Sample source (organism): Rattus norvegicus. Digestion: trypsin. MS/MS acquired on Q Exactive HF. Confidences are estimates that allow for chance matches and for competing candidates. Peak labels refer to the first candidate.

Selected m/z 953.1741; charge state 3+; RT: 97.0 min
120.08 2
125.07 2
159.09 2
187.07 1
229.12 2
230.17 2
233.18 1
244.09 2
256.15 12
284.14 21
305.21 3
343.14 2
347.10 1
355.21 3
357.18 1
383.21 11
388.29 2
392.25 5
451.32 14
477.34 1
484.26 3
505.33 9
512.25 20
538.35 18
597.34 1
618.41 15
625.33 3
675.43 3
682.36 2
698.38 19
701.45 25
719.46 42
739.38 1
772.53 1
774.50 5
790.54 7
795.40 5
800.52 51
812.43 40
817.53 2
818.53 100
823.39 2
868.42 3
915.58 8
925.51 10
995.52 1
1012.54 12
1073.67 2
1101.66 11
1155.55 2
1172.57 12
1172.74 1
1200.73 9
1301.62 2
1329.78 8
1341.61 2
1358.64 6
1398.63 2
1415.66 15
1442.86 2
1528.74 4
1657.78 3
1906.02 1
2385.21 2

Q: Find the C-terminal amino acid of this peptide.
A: Residue: lysine (K).

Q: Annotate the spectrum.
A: 159.09 immonium W, 187.07 internal GE, 229.12 internal VE, 244.09 internal GGE, 256.15 internal PW-CO, 284.14 internal PW, 305.21 cleaved tag, 347.10 internal GEC[Carbamidomethyl], 357.18 internal ELGG, 383.21 internal VPW, 392.25 b1, 451.32 y1, 477.34 a2, 484.26 internal TVPW, 505.33 b2, 512.25 internal PWVE, 538.35 y2, 618.41 b3, 625.33 internal PWVEL, 682.36 internal PWVELG, 698.38 y3, 701.45 b4-H2O, 719.46 b4, 790.54 a5, 795.40 y4-NH3, 800.52 b5-H2O, 812.43 y4, 818.53 b5, 915.58 b6, 925.51 y5, 995.52 y6-NH3, 1012.54 y6, 1073.67 a7, 1101.66 b7, 1155.55 y7-NH3, 1172.57 y7, 1172.74 a8, 1200.73 b8, 1301.62 y8, 1329.78 b9, 1341.61 y9-NH3, 1358.64 y9, 1398.63 y10-NH3, 1415.66 y10, 1442.86 b10, 1528.74 y11, 1657.78 y12

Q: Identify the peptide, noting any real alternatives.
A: [TMTpro]-SILTVPWVELGGEC[Carbamidomethyl]SINC[Carbamidomethyl]SK[TMTpro] 99%